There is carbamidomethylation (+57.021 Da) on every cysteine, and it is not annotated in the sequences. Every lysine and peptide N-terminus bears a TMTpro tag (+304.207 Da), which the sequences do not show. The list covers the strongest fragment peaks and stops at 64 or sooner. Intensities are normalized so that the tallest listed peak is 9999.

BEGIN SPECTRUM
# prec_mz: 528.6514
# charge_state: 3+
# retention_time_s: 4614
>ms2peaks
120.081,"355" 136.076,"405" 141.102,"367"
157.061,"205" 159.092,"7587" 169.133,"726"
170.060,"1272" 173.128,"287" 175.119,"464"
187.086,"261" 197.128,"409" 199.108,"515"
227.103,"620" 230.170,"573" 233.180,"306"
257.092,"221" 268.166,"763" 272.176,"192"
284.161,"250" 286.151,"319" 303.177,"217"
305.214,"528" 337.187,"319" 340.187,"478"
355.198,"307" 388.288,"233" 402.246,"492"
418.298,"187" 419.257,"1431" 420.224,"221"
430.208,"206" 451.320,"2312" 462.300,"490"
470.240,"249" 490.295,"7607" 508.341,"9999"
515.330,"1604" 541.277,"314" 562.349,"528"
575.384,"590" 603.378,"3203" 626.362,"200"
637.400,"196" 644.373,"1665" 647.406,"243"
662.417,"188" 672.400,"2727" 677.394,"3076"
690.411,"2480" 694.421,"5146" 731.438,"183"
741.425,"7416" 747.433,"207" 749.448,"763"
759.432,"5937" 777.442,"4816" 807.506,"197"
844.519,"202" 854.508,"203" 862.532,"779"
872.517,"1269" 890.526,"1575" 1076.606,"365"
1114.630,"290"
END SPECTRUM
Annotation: 451.32 is y_1 +K; 508.34 is y_2 +G; 694.42 is y_3 +W; 807.51 is y_4 +L; 419.26 is b_1 +N; 490.30 is b_2 +A; 603.38 is b_3 +L; 690.41 is b_4 +S; 777.44 is b_5 +S; 890.53 is b_6 +L; 1076.61 is b_7 +W; 677.39 is y_3-17; 672.40 is b_4-18; 759.43 is b_5-18; 872.52 is b_6-18; 462.30 is a_2; 575.38 is a_3; 662.42 is a_4; 749.45 is a_5; 862.53 is a_6; 159.09 is immonium W; 305.21 is whole tag
Sequence: NALSSLWGK
Certainty: confident
Modifications: only the fixed ones
Chemical formula: C60[13C]14H120N14[15N]4O19
Calculated mass: 1582.9328 Da
Precursor error: -0.3 ppm
Bonds covered: 8 of 8
Residues the ladder does not order: none

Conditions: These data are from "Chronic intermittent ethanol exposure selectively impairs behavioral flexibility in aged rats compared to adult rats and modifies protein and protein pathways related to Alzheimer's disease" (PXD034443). The biological material was derived from Rattus norvegicus. Conditions of this sample: material: hippocampus; time: young adult (8 weeks old at start); tmt mix: ethanol gavage and water gavage rats; fraction: 23. The protease here was trypsin. The mass spectrometer was Q Exactive HF.